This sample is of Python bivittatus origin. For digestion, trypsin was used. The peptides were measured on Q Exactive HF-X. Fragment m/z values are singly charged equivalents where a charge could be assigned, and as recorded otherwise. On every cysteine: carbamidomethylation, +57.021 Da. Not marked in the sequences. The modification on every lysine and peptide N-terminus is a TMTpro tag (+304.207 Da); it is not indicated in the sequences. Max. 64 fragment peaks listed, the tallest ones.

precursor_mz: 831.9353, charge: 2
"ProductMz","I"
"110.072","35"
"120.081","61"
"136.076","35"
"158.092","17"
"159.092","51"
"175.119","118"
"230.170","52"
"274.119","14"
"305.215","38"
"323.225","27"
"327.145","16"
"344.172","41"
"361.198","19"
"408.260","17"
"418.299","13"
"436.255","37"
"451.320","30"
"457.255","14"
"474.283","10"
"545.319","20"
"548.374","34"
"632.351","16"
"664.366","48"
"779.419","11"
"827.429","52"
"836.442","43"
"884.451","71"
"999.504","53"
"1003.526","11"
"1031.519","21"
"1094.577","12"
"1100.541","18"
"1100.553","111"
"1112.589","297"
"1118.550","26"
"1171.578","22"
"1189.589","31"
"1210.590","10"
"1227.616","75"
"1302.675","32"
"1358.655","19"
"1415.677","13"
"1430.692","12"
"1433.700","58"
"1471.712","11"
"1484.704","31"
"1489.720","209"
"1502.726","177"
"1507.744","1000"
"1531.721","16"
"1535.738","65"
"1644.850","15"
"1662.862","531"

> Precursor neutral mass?
Neutral mass: 1661.856 Da; formula: (m/z − 1.00728) × 2.

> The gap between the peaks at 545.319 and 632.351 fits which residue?
Measured gap 87.032 versus residue mass 87.032: a match to serine (S).

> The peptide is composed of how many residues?
It contains 11 residues.

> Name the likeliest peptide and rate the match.
MDLYGFSALWR
Probability correct: 0.99

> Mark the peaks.
Imm-F at 120.081; Imm-Y at 136.076; y1-NH3 at 158.092; Imm-W at 159.092; y1 at 175.119; intact tag at 305.215; y2-NH3 at 344.172; y2 at 361.198; a1 at 408.260; b1 at 436.255; y3-NH3 at 457.255; y3 at 474.283; y4 at 545.319; y5 at 632.351; b3 at 664.366; y6 at 779.419; b4 at 827.429; y7 at 836.442; b5 at 884.451; y8 at 999.504; a6 at 1003.526; b6 at 1031.519; y9-H2O at 1094.577; b7-H2O at 1100.541; y9 at 1112.589; b7 at 1118.550; b8-H2O at 1171.578; b8 at 1189.589; y10-NH3 at 1210.590; y10 at 1227.616; b9 at 1302.675; parent at 1662.862

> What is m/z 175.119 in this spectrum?
The annotation at m/z 175.119 is y1, which stands for the last residue (R), charge 1+.